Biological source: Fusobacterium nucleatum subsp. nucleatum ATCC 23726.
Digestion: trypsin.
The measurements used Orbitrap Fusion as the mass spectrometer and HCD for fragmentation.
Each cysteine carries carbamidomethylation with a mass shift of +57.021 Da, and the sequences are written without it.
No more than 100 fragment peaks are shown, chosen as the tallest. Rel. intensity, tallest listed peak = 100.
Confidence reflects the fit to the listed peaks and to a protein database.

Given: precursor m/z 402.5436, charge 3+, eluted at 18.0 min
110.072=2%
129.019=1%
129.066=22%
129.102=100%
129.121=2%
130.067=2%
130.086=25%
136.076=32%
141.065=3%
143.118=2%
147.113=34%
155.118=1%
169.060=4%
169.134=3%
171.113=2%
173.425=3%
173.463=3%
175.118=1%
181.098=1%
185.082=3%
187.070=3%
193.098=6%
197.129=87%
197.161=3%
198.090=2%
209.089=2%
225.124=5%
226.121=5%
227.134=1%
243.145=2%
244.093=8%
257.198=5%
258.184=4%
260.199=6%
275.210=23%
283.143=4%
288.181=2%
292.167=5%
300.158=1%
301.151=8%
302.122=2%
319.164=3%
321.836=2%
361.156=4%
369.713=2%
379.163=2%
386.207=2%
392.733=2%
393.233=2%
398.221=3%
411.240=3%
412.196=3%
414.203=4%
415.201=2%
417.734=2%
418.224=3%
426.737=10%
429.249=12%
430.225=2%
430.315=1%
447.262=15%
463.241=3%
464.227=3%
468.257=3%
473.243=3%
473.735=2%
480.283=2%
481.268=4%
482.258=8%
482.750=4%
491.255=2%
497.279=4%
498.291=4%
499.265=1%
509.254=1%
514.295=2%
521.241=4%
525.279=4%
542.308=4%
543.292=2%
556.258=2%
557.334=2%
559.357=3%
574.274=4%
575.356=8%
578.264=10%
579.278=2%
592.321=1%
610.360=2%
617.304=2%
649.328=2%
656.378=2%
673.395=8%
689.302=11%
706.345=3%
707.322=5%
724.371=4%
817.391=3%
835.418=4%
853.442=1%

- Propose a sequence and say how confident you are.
  [Gln->pyro-Glu]-QIEGGYKGDKK, probability 0.99

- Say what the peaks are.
  y1-H2O = 129.10, a2 = 197.13, y1 = 147.11, immonium Y = 136.08, y1-NH3 = 130.09, y2 = 275.21, y4 = 447.26, y4-H2O = 429.25, y8^2 = 426.74, internal-KGD = 301.15, y5 = 575.36, internal-EGG = 244.09, y9-H2O^2 = 482.26, y2-H2O = 257.20, internal-YK = 292.17, b2 = 225.12, y9-NH3^2 = 482.75, internal-EG-H2O = 169.06, y2-NH3 = 258.18, y7^2 = 398.22, y8-NH3^2 = 418.22, internal-EG = 187.07, y8-H2O^2 = 417.73, y9^2 = 491.26, y6^2 = 369.71, y4-NH3 = 430.23, y5-H2O = 557.33, y5^2 = 288.18, internal-IEG = 300.16

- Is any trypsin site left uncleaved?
  Missed cleavages: 2; C-terminal to K7 and K10.

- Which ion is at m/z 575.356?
  m/z 575.356 is labelled y5, which refers to the last 5 residues (KGDKK), charge 1+.

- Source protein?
  Putative K(+)-stimulated pyrophosphate-energized sodium pump (hppA, Q8RHJ2), residues 613 to 623.